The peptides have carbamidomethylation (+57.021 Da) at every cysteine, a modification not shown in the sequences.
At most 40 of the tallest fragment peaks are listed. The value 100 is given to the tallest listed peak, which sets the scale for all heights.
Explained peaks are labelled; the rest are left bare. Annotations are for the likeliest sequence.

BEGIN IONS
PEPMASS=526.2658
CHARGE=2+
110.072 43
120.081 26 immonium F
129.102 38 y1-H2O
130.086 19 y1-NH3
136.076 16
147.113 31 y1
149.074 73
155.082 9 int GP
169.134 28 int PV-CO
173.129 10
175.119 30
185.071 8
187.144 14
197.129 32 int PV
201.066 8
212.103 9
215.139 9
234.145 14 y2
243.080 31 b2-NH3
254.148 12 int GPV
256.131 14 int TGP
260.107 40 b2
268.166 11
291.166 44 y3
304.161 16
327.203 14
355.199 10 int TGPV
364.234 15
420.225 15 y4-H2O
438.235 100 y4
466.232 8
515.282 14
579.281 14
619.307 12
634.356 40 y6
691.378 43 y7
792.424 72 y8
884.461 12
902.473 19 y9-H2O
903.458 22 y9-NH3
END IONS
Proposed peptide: MQTGPVFGSK 99%
Theoretical neutral mass: 1050.5168 Da
Error: +0.2 ppm
Bonds covered: 7 of 9
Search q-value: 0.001
Neutral mass: 1050.517 Da

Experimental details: Organisms in this study: Spodoptera frugiperda and Trichoplusia ni. Conditions of this sample: strain: Sf21; material: cells; extract: tryptic peptides, high pH reversed-phase prefractionated; method: MaxQuant Andromeda peak list, HCD FTMS. Digestion enzyme: trypsin. Peaks come from MaxQuant's processed lists, in which most multiply charged fragments are given as 1+.